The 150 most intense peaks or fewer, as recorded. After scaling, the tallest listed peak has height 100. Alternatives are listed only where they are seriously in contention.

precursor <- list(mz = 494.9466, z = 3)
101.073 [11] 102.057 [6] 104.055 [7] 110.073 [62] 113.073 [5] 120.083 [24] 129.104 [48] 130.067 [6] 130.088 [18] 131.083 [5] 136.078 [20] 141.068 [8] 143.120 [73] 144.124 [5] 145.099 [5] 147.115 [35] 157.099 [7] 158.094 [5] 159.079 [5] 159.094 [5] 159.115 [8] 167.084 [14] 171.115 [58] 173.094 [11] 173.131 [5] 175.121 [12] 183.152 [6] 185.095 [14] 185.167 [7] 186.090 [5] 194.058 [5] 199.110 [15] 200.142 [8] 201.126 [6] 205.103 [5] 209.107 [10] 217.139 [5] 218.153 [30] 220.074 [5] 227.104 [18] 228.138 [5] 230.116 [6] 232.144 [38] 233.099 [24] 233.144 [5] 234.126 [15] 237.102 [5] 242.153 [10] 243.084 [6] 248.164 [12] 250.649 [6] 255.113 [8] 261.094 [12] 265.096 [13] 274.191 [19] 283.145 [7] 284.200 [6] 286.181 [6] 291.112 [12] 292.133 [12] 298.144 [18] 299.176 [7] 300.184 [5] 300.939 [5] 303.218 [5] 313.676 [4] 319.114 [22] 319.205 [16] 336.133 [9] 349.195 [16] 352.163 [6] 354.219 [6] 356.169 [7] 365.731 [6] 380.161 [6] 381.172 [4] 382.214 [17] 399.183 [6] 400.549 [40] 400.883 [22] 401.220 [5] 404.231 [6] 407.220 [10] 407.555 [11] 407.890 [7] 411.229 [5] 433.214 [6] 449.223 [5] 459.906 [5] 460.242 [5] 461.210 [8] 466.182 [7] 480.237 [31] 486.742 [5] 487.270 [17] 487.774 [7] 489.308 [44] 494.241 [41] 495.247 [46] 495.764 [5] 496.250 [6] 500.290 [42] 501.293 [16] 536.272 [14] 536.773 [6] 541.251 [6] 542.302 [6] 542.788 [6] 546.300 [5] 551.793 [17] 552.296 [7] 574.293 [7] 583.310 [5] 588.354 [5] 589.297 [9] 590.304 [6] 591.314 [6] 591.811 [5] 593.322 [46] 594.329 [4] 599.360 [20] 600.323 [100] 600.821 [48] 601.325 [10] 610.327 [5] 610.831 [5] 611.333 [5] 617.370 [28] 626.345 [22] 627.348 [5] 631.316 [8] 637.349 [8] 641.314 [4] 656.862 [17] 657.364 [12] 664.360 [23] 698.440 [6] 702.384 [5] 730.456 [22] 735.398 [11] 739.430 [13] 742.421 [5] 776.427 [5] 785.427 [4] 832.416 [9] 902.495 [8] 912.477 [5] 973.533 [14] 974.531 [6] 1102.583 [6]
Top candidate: AVLPEAYLHGERK, probability 0.99
Mods: none
Bonds covered: 9 of 12
Neutral mass: 1481.818 Da
Interpreted peaks: 600.323 = y10(2+), 143.120 = a2, 110.073 = immonium H, 171.115 = b2, 600.821 = y10(2+) M+1, 129.104 = y1-H2O, 400.549 = y10(3+), 147.115 = y1, 480.237 = HGER internal, 400.883 = y10(3+) M+1, 626.345 = y5, 136.078 = immonium Y, 298.144 = PEA internal, 130.088 = y1-NH3, 656.862 = y11(2+), 487.270 = y8(2+), 551.793 = y9(2+), 973.533 = y8, 739.430 = y6, 657.364 = y11(2+) M+1, 601.325 = y10(2+) M+2, 902.495 = y7, 461.210 = PEAY internal, 574.293 = PEAYL internal, 487.774 = y8(2+) M+1, 552.296 = y9(2+) M+1, 1102.583 = y9, 284.200 = b3, 542.788 = y9-H2O(2+), 974.531 = y8 M+1, 102.057 = immonium E, 591.314 = y10-H2O(2+), 627.348 = y5 M+1, 411.229 = LPEA internal, 303.218 = y2, 401.220 = y10(3+) M+2, 591.811 = y10-H2O(2+) M+1, 144.124 = a2 M+1, 313.676 = y5(2+)
Further peaks fit a co-eluting peptide: NFHAVQFHPEVR, charge 3, m/z 494.26; its peaks: 175.121 = y1, 274.191 = y2, 399.183 = b3, 500.290 = y4, 637.349 = y5, 912.477 = y7

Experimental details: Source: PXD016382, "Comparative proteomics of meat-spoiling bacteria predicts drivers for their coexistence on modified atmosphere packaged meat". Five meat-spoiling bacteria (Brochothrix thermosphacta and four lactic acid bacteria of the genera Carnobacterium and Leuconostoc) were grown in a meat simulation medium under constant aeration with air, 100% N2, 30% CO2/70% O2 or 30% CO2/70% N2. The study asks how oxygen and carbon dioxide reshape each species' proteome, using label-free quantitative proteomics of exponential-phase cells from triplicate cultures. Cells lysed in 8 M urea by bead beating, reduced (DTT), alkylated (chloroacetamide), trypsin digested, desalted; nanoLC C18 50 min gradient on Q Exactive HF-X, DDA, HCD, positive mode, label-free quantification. Sample conditions: material: bacterial cells; medium: meat simulation medium; time: exponential growth phase. The proteins were cleaved with trypsin. Precursors were fragmented using HCD; instrument: Q Exactive HF-X.